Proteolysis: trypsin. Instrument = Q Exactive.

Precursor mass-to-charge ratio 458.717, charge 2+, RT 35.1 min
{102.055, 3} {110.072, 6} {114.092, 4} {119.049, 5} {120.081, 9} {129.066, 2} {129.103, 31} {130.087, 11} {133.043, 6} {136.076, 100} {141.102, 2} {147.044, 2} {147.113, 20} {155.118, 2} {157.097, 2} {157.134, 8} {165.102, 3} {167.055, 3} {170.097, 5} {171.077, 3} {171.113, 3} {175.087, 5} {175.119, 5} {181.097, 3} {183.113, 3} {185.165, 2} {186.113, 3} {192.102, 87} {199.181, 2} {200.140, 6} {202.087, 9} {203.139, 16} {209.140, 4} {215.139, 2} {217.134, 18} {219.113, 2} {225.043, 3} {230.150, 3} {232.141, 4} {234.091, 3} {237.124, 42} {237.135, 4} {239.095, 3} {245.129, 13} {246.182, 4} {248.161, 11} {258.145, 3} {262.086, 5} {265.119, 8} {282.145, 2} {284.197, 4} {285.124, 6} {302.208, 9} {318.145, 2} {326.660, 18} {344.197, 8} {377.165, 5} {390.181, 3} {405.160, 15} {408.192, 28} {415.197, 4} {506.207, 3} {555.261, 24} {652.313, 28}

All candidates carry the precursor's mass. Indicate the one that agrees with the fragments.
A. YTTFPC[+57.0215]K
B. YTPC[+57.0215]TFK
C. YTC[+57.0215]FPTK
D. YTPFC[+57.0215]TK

The peptide is YTPFC[+57.0215]TK (D). The b and y ions that match come to 4 for A, 5 for B, 5 for C and 7 for D.

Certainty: very strong
Marked peaks: 147.113 is y1, 248.161 is y2, 408.192 is y3, 555.261 is y4, 652.313 is y5, 326.660 is y5(2+), 265.119 is b2, 129.103 is y1-18, 130.087 is y1-17, 230.150 is y2-18, 390.181 is y3-18, 318.145 is y5-17(2+), 237.124 is a2, 217.134 is int. PF-28, 234.091 is int. C[+57.0215]T-28, 245.129 is int. PF, 262.086 is int. C[+57.0215]T, 405.160 is int. PFC[+57.0215], 506.207 is int. TPFC[+57.0215], 120.081 is immonium F, 133.043 is immonium C(cam), 136.076 is immonium Y